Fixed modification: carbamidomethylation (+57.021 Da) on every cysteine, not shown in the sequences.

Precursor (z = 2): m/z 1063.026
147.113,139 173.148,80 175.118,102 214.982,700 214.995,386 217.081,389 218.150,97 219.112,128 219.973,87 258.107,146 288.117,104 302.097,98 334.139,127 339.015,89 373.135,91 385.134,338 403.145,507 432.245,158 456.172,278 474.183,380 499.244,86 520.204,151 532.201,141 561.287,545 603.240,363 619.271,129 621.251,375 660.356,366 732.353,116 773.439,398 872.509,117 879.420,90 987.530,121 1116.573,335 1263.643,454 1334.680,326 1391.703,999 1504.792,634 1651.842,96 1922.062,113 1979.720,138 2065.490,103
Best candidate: TDADAFLGAFQ(+0.98)DVLVEN(+0.98)VAK 0.99
Mods: deamidation on Q11 and deamidation on N17
Elemental formula: C95H145N21O34
Cleavages seen: 17 of 19
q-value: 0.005
Observed mass: 2124.037 Da
Peak annotations:
* 147.113 = y1
* 217.081 = b2
* 218.150 = y2
* 219.112 = internal AF
* 258.107 = internal ADA
* 288.117 = b3
* 302.097 = internal DAD
* 334.139 = internal DAF
* 373.135 = internal DADA
* 385.134 = b4-H2O
* 403.145 = b4
* 432.245 = y4
* 456.172 = b5-H2O
* 474.183 = b5
* 561.287 = y5
* 603.240 = b6-H2O
* 621.251 = b6
* 660.356 = y6
* 773.439 = y7
* 872.509 = y8
* 987.530 = y9
* 1116.573 = y10
* 1263.643 = y11
* 1334.680 = y12
* 1391.703 = y13
* 1504.792 = y14
* 1651.842 = y15

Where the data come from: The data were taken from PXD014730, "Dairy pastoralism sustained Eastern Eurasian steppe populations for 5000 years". The sample: organism: Homo sapiens (ancient); material: dental calculus; extract: demineralized, SP3 protein extraction. Digest: trypsin. The experiment used Q Exactive as its mass spectrometer.